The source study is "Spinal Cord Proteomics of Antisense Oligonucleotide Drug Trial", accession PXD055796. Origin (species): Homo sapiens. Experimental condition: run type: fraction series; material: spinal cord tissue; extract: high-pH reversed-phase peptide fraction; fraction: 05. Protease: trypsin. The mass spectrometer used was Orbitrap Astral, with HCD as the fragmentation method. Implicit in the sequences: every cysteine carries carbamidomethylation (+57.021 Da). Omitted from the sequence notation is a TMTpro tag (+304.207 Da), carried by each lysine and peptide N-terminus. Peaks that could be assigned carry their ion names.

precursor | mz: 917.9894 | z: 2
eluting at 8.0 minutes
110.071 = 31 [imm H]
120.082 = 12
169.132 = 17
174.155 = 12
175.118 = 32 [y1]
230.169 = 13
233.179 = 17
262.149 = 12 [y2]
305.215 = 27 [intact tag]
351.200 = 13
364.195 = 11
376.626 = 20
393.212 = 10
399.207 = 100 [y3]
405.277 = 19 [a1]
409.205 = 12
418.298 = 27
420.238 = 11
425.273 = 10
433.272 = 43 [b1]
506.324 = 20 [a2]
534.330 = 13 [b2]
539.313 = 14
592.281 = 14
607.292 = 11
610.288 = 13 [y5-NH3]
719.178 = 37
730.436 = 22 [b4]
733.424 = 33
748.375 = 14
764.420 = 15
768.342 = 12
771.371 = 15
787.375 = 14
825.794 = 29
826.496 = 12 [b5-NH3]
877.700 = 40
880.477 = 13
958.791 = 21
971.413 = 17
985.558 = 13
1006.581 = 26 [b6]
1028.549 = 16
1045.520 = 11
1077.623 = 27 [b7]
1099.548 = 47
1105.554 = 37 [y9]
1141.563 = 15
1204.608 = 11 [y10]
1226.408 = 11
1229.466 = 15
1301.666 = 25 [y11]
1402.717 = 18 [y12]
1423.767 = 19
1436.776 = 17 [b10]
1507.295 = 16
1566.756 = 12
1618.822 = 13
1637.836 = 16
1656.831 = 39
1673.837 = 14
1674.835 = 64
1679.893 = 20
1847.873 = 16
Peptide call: QTPVLYAMLDHSR, 99%
Modified residues: only the fixed ones
Chemical formula: C75[13C]7H132N20[15N]2O23S
Monoisotopic mass: 1833.9732 Da
Mass error: -4.9 ppm
Cleavages seen: 9 of 12
From protein: Myelin protein P0 (MPZ, P25189)
Position in protein: 215-227
Species: Homo sapiens
Neutral mass: 1833.964 Da